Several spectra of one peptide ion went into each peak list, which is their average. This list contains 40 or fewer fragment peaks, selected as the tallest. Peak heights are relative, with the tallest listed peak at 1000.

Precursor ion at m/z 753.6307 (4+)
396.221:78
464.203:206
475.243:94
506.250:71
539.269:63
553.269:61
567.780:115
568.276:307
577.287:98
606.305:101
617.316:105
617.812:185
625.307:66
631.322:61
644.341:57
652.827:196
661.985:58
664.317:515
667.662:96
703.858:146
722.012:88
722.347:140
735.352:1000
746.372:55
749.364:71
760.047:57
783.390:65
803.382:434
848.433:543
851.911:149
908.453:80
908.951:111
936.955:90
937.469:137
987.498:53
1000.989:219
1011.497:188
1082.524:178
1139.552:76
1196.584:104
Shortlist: {"LEGHLHYVQGVAWDPLGQYIASLSSDR": "99%"}
PTMs: none; Theoretical neutral mass: 3010.4937 Da; Explained intensity: 88%; Bond coverage: 15 of 26; Residues whose order the peaks leave open: L1-V8, W13-D14, S24-R27
Fragment matches: 396.221 [int(PLGQ)] | 464.203 [y4] | 475.243 [b8²⁺] | 506.250 [y9²⁺] | 539.269 [b9²⁺] | 567.780 [b10²⁺] | 568.276 [b15³⁺] | 577.287 [y5] | 617.316 [b11²⁺] | 652.827 [b12²⁺] | 664.317 [y6] | 667.662 [b18³⁺] | 703.858 [y13²⁺] | 722.012 [b19³⁺] | 722.347 [b19³⁺ iso1] | 735.352 [y7] | 749.364 [prec-NH3⁴⁺] | 783.390 [b21³⁺] | 803.382 [b14²⁺] | 848.433 [y8] | 851.911 [b15²⁺] | 908.453 [b16²⁺] | 908.951 [b16²⁺ iso1] | 936.955 [b17²⁺] | 937.469 [b17²⁺ iso1] | 1000.989 [b18²⁺] | 1011.497 [y9] | 1082.524 [b19²⁺] | 1139.552 [y10] | 1196.584 [y11]

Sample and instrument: The specimen is from Zea mays. Fragmentation used: CID.